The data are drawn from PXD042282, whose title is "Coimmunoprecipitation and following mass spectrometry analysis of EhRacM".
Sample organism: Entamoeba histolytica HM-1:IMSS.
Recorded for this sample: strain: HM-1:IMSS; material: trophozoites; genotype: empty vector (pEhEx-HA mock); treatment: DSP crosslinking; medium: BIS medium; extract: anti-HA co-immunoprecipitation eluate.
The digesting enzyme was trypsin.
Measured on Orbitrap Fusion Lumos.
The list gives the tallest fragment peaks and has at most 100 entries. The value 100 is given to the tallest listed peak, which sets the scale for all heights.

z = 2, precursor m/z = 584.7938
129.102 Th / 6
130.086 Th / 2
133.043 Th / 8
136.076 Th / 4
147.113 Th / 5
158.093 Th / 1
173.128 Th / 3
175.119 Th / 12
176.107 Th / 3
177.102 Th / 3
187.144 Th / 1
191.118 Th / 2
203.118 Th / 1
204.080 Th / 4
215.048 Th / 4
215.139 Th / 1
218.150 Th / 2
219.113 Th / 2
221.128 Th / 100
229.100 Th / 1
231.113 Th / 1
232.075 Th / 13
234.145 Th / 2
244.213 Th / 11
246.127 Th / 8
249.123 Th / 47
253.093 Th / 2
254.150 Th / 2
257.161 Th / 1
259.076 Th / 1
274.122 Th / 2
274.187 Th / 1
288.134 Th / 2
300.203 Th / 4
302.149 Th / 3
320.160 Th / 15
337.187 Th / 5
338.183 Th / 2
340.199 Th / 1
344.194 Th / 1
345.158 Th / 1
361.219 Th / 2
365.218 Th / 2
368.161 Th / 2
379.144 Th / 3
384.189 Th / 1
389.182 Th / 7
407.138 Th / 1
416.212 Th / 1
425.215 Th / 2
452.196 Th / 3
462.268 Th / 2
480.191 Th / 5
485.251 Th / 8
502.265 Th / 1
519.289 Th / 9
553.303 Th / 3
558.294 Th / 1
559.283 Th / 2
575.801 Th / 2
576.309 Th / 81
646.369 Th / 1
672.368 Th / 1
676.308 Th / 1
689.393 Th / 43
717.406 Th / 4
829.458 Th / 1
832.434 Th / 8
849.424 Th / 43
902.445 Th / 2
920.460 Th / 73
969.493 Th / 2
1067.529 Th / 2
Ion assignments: 175.119 y1 +R, 274.187 y2 +V, 361.219 y3 +S, 462.268 y4 +T, 519.289 y5 +G, 576.309 y6 +G, 689.393 y7 +I, 849.424 y8 +C[+57.0215], 425.215 y8^2+, 920.460 y9 +A, 1067.529 y10 +F, 249.123 b2 +TF, 320.160 b3 +A, 480.191 b4 +C[+57.0215], 158.093 y1-17, 257.161 y2-17, 344.194 y3-17, 502.265 y5-17, 558.294 y6-18, 559.283 y6-17, 672.368 y7-17, 416.212 y8-18^2+, 902.445 y9-18, 231.113 b2-18, 302.149 b3-18, 221.128 a2, 452.196 a4, 191.118 internal-FA-28, 204.080 internal-AC[+57.0215]-28, 219.113 internal-FA, 232.075 internal-AC[+57.0215], 246.127 internal-C[+57.0215]I-28, 274.122 internal-C[+57.0215]I, 345.158 internal-AC[+57.0215]I, 379.144 internal-FAC[+57.0215], 133.043 Imm-C(cam)
Interpretation: TFAC[+57.0215]IGGTSVR
Match confidence: 0.99
Mods: carbamidomethylation on C4 | Elemental formula: C49H81N15O16S | Calculated monoisotopic mass: 1167.5706 Da | Intensity explained: 82% | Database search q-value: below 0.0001 | Species: Entamoeba histolytica | Precursor neutral mass: 1167.573 Da | Order not shown by the fragments: none